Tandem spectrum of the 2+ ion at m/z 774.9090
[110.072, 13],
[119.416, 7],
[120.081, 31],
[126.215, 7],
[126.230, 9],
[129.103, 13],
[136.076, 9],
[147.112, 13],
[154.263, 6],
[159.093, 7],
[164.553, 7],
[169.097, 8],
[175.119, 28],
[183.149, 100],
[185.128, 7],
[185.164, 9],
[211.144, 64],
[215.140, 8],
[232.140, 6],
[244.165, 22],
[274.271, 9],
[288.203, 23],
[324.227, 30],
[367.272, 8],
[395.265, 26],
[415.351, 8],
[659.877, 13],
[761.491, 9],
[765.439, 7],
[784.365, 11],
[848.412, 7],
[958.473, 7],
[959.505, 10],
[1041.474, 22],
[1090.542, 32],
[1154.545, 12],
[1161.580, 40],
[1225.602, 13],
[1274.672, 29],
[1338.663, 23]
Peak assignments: 175.119 is y1 +R, 232.140 is y2 +G, 784.365 is y6, 1041.474 is y8 +EQ, 1154.545 is y9 +L, 1338.663 is y11 +LA, 211.144 is b2 +PI, 324.227 is b3 +L, 395.265 is b4 +A, 1274.672 is y11-CH4SO, 183.149 is a2, 367.272 is a4, 185.128 is int. LA, 136.076 is imm(Y)
Putative IDs:
- PILALEQYIM[Oxidation]EGR [high]
Modifications: oxidation on M10
Share of listed intensity explained: 53%

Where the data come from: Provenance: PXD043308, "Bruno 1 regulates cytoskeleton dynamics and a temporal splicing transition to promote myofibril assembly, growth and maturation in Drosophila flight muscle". Organism(s): Drosophila melanogaster. Recorded for this sample: material: flight muscle. Cleavage enzyme: trypsin. Instrument and fragmentation method: Q Exactive HF, HCD.